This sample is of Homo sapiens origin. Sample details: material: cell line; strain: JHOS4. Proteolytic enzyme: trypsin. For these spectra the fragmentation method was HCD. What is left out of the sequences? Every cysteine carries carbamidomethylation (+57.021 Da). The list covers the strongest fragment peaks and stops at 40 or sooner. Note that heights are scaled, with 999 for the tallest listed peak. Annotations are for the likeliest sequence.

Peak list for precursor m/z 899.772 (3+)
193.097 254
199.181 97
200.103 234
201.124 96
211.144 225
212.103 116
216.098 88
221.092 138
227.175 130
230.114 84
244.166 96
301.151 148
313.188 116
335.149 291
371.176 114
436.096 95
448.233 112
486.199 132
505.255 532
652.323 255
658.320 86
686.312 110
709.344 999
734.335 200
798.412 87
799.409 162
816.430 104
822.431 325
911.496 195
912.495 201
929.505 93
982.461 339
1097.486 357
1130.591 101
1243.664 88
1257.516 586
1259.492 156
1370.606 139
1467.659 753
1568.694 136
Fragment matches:
mz,ion
193.097,a2+
199.181,IL-CO internal
200.103,AQ internal
211.144,PI internal
212.103,QT-H2O internal
216.098,TN internal
221.092,b2+
227.175,IL internal
230.114,QT internal
301.151,AQT internal
313.188,LAQ internal
335.149,y2+
371.176,PIC internal
436.096,CDC internal
448.233,y3+
486.199,PICD internal
505.255,y4+
652.323,y5+
686.312,b7-NH3+
709.344,y6+
734.335,y12++
798.412,b8-H2O+
799.409,b8-H2O+ 13C
816.430,b8+
822.431,y7+
911.496,b9-H2O+
912.495,b9-H2O+ 13C
929.505,b9+
982.461,y8+
1097.486,y9+
1257.516,y10+
1370.606,y11+
1467.659,y12+
1568.694,y13+
Sequence: GYTNGPILLAQTPICDCLGFGICR selected as M+1 (confidence 0.90)
Modified residues: only the fixed ones
Formula: C117H186N32O35S3
Calculated monoisotopic mass: 2695.2920 Da
Bond coverage: 15 of 23
Precursor neutral mass: 2696.294 Da (M+1 peak)